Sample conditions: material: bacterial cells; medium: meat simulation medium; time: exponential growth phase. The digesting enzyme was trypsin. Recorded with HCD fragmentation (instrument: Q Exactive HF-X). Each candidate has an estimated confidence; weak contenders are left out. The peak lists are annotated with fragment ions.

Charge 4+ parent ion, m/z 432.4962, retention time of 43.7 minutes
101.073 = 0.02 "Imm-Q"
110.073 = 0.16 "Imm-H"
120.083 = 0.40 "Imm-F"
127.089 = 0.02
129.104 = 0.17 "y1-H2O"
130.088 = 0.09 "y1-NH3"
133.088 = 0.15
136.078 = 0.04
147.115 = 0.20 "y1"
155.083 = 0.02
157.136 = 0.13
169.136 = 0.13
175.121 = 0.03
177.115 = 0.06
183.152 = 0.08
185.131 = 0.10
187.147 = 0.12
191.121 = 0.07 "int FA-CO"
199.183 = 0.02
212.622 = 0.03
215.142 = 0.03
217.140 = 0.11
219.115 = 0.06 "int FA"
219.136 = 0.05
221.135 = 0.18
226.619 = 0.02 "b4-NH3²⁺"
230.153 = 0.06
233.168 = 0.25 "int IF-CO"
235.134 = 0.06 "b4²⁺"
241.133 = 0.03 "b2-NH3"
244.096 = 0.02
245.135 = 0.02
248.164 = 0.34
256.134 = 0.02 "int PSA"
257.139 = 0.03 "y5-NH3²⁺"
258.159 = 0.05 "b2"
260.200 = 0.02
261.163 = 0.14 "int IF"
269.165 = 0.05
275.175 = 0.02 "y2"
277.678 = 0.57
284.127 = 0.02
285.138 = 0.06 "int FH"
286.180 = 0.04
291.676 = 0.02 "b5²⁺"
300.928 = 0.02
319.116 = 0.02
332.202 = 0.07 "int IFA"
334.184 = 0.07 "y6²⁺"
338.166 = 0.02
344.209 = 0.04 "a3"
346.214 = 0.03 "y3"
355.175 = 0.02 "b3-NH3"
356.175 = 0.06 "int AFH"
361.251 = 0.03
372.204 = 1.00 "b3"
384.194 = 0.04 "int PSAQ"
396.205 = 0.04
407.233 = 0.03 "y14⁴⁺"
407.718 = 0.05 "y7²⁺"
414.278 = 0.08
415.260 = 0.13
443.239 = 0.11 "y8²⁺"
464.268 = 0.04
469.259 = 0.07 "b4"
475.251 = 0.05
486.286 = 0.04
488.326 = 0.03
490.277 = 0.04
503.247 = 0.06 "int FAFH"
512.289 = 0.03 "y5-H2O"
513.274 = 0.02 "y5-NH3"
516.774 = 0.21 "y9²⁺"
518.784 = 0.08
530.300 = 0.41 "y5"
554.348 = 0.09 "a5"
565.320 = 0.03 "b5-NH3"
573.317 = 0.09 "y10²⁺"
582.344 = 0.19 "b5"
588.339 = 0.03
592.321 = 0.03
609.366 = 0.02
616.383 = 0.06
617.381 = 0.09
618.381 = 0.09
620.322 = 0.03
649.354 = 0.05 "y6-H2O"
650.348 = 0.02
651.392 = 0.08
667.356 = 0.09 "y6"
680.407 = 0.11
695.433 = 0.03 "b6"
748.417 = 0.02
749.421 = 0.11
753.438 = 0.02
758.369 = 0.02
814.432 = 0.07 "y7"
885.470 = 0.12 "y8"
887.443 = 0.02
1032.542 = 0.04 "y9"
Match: TRNPIIFAFHPSAQK
Confidence: 0.99
Modified residues: none
Calculated monoisotopic mass: 1725.9315 Da
Mass error: +14.0 ppm
Intensity explained: 57%
Cleavages seen: 13 of 14
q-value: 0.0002
Stretches of unproven order: P11-S12